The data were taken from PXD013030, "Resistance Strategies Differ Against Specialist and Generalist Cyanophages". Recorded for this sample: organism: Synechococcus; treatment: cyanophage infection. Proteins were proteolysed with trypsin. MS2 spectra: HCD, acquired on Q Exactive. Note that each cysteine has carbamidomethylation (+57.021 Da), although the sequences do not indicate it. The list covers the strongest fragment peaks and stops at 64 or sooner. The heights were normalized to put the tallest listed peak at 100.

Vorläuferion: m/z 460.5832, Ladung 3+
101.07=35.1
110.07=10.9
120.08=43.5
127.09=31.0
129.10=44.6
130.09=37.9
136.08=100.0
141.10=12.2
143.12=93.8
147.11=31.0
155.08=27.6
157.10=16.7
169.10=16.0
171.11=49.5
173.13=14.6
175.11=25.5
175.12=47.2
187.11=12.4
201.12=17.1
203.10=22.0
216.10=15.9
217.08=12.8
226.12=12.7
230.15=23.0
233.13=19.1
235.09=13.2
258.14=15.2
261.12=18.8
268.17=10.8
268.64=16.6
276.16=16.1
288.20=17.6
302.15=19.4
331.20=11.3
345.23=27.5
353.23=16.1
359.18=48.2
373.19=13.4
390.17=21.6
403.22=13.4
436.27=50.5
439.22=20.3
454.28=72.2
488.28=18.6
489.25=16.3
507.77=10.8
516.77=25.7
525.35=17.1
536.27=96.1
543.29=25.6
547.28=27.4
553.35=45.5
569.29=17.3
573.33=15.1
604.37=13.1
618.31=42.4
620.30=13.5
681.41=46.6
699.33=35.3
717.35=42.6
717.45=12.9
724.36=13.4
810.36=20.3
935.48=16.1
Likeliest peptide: RPVTVQYPYEK
Assignment confidence: 99%
Other candidates: n/a
PTMs: none
Elemental formula: C64H98N16O18
Calculated monoisotopic mass: 1378.7245 Da
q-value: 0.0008
Precursor neutral mass: 1378.728 Da
Order not shown by the fragments: R1-V3
Assigned peaks: 136.08: Imm-Y; 536.27: y4; 454.28: b4; 436.27: b4-H2O; 681.41: b6; 553.35: b5; 129.10: y1-H2O; 130.09: y1-NH3; 699.33: y5; 101.07: Imm-Q; 147.11: y1; 390.17: internal PYE; 439.22: y3; 810.36: y6-NH3; 525.35: a5; 268.64: y4(2+); 276.16: y2; 353.23: b3; 258.14: y2-H2O; 268.17: b5-H2O(2+)